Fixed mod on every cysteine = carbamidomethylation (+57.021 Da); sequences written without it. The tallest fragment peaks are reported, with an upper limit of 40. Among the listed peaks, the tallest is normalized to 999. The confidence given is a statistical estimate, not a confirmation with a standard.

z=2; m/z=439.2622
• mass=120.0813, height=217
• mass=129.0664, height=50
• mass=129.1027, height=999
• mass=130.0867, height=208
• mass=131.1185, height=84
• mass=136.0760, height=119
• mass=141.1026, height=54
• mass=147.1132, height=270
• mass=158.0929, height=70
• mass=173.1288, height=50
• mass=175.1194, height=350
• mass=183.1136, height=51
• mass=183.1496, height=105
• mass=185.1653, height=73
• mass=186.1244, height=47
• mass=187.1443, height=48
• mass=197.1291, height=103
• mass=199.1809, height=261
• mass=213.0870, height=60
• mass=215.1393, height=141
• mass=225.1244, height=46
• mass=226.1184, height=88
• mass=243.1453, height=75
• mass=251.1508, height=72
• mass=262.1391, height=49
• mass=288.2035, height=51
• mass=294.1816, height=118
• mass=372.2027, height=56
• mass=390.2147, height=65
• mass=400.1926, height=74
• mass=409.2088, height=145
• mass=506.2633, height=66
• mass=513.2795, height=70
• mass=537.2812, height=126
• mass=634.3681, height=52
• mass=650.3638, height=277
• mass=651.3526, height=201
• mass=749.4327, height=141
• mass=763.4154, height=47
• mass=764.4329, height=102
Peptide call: LLNKFDK
Assignment confidence: 90%
Also possible: none close
Mods: none | Precursor error: +3.4 ppm | Order not shown by the fragments: N3-K4
Ion assignments: 147.1132 is y1, 262.1391 is y2, 409.2088 is y3, 651.3526 is y5, 764.4329 is y6, 129.1027 is y1-H2O, 130.0867 is y1-NH3, 199.1809 is a2, 390.2147 is NKF internal, 120.0813 is F immonium

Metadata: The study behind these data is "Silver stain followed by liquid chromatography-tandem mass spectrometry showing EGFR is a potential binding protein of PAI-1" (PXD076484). organism=Homo sapiens. Sample details: strain: Panc-1; material: pancreatic ductal adenocarcinoma cells; treatment: pull-down with bait Flag-PAI-1; extract: anti-Flag immunoprecipitate. Peptides were generated by digestion with trypsin. Note that the data were acquired on Q Exactive Plus with HCD fragmentation.